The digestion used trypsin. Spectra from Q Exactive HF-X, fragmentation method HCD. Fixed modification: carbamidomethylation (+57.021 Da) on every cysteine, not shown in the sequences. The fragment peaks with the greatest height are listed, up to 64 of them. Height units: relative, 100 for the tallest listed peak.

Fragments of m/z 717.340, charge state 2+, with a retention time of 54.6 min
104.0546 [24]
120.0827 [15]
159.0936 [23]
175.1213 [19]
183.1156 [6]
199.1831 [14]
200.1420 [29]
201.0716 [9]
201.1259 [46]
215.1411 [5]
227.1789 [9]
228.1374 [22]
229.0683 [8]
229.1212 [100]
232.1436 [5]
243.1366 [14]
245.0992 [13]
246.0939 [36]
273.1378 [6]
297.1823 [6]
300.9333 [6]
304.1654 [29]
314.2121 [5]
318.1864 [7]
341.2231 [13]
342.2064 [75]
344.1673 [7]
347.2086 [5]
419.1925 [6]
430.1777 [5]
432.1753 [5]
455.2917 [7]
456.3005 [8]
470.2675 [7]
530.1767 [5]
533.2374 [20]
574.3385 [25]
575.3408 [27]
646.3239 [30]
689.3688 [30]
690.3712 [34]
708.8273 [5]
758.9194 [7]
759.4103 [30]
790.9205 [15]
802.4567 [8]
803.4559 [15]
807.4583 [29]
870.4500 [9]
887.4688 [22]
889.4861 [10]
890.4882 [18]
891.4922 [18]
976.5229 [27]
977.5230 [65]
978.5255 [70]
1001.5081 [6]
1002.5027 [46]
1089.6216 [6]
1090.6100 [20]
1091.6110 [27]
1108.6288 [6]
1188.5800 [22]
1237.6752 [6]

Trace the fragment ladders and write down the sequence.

The uncharged mass of the precursor at m/z 717.340 (2+) is 1432.665 Da.

y ions in order from the C-terminus, measured from water plus a proton (19.018):
y1 175.1213: +156.1035 = R
y2 304.1654: +129.0441 = E
y3 419.1925: +115.0271 = D
y4 533.2374: +114.0449 = N
y5 646.3239: +113.0865 = L/I
y6 759.4103: +113.0864 = L/I
y7 887.4688: +128.0585 = Q
y8 1002.5027: +115.0339 = D
y9 1188.5800: +186.0773 = W
Step from the last y ion to MH+: 245.09 = a gap that could be M + N

b ladder as read from the N-terminus, with a proton (1.007) as the base:
b2 246.0939: +245.0866 = a gap that could be M + N
b3 432.1753: +186.0814 = W

Reading, N- to C-terminus: (245.0866 Da)WDQLLNDER (unresolved stretches are given as masses). L stands for leucine or isoleucine, which have the same mass.

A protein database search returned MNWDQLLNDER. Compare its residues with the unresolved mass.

245.0866: MN, 245.083 by calculation
Calculated mass 1432.641 Da; observed 1432.665 Da.

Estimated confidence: very strong
Fragment annotation: [(175.1213, "y1"), (304.1654, "y2"), (419.1925, "y3"), (533.2374, "y4"), (646.3239, "y5"), (759.4103, "y6"), (887.4688, "y7"), (1002.5027, "y8"), (1188.5800, "y9"), (246.0939, "b2"), (432.1753, "b3"), (870.4500, "y7-NH3"), (229.0683, "b2-NH3"), (530.1767, "b4-NH3"), (708.8273, "precursor-NH3 2+"), (430.1777, "internal-WDQ"), (104.0546, "immonium M"), (159.0936, "immonium W")]
Further peaks fit a co-eluting peptide: NLIEVPM[+15.9949]VESTIPHEVIGR (3+, m/z 717.06): b2 228.1374, y2 232.1436, b3 341.2231, b4 470.2675, y7 807.4583, y10 1108.6288, y11 1237.6752